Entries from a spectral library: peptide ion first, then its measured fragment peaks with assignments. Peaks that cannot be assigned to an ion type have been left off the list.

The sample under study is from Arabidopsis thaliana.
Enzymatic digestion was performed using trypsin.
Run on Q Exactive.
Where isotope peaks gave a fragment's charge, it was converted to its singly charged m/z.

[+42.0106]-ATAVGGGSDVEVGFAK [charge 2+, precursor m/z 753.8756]
197.091: 263 = b2-H2O | 215.101: 94 = b2 |
268.127: 452 = b3-H2O | 286.137: 638 = b3 |
385.205: 132 = b4 | 422.236: 46 = y4 |
650.350: 59 = y6 | 749.416: 52 = y7 |
1008.486: 70 = y10 | 1065.514: 109 = y11 |
1122.535: 999 = y12 | 1221.603: 59 = y13
Confidence: high

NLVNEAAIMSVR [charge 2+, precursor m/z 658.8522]
175.118: 59 = y1 | 187.107: 24 = internal SV |
200.138: 493 = a2 | 228.133: 264 = b2 |
310.174: 33 = b3-NH3 | 327.201: 223 = b3 |
492.258: 206 = y4 | 605.338: 37 = y5 |
676.377: 145 = y6 | 747.414: 258 = y7 |
876.455: 236 = y8 | 990.500: 999 = y9 |
1072.536: 49 = y10-NH3 | 1089.566: 704 = y10
Confidence: high